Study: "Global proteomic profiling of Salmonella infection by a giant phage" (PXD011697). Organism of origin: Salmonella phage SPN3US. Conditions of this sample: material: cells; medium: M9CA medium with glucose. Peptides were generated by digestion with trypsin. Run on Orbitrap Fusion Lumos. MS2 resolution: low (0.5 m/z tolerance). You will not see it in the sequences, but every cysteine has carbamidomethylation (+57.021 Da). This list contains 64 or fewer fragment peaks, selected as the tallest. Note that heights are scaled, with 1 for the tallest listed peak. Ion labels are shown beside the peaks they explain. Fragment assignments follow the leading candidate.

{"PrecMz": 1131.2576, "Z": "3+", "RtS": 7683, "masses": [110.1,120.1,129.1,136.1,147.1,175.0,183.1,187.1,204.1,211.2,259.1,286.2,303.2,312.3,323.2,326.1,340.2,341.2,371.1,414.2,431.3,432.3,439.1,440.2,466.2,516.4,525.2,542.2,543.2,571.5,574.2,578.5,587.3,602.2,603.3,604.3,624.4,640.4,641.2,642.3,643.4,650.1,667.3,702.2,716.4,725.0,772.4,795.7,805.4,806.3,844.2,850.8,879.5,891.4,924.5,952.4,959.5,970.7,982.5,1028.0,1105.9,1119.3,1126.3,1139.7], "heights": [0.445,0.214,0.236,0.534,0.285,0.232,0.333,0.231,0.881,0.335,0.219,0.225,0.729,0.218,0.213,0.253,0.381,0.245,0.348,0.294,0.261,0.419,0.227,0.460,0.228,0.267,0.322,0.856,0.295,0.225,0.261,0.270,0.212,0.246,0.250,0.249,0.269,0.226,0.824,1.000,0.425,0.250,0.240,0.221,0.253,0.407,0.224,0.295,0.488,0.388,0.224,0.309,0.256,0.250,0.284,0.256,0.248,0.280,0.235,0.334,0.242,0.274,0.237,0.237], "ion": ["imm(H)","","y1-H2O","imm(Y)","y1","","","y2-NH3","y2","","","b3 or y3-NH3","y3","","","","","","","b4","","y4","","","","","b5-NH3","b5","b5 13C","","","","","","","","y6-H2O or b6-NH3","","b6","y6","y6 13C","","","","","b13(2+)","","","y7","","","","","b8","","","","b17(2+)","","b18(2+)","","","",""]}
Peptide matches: {"[Gln->pyro-Glu]-QSSQQVIHDLLDTLLQHNVTYGIYPIEVGK": 0.99}
Mods: cyclisation to pyroglutamate on the N-terminus
Formula: C153H239N39O48
Calculated mass: 3390.7460 Da
Precursor mass error: +1.5 ppm
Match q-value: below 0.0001
Protein: Uncharacterized protein (SPN3US_0047, G5DEE0)
Location: 240-269
Observed mass: 3390.751 Da
Residues the ladder does not order: Q1-Q4, I7-H8, D9-T13, L14-H17, V19-I23, P25-I26